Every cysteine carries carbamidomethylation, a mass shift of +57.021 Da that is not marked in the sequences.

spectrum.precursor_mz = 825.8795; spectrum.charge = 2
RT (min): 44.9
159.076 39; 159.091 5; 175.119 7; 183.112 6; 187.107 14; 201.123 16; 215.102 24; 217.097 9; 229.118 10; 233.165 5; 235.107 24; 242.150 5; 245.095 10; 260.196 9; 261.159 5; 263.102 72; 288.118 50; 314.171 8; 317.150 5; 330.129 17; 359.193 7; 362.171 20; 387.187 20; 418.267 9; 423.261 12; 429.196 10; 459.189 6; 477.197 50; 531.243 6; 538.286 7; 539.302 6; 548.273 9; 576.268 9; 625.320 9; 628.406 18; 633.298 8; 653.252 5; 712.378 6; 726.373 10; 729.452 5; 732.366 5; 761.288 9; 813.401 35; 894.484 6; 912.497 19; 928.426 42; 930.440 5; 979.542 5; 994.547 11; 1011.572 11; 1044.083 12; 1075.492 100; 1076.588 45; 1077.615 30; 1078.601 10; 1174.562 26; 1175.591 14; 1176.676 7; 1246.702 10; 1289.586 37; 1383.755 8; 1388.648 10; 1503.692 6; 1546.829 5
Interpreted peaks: 260.20 is y2 +LK, 423.26 is y3 +Y, 538.29 is y4 +D, 625.32 is y5 +S, 726.37 is y6 +T, 813.40 is y7 +S, 928.43 is y8 +D, 1075.49 is y9 +F, 1174.56 is y10 +V, 1289.59 is y11 +D, 1388.65 is y12 +V, 1503.69 is y13 +D, 263.10 is b2 +FD, 362.17 is b3 +V, 477.20 is b4 +D, 576.27 is b5 +V, 245.10 is b2-H2O, 459.19 is b4-H2O, 235.11 is a2, 548.27 is a5, 187.11 is internal DV-CO, 215.10 is internal DV, 314.17 is internal VDV, 330.13 is internal DVD, 429.20 is internal DVDV
Candidate: FDVDVFDSTSDYLK
Conf.: high, 99%
Mods: none
Formula: C75H107N15O27
Monoisotopic mass: 1649.7461 Da
Error: -1.0 ppm
Backbone bonds with an ion: 12 of 13
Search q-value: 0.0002

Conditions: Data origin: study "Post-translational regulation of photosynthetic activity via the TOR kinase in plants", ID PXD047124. Biological source: Nicotiana benthamiana. The study asks how TOR kinase regulates the chloroplast ppGpp synthase RSH3. Proteomic runs in Nicotiana benthamiana leaves test proximity labelling of proteins by TurboID-LST8 against a TurboID-YFP control (with or without co-expressed RSH3-GFP, 30 min or 2 h biotin). They also map phosphosites on immunoprecipitated RSH3 N-terminal region-GFP after TOR inhibition with AZD-8055 or a mock control. Sample details: material: leaf; treatment: biotin labelling; time: 30 min; extract: streptavidin enrichment of biotinylated proteins. Proteins were cut into peptides with trypsin. Which instrument and fragmentation? Q Exactive and HCD.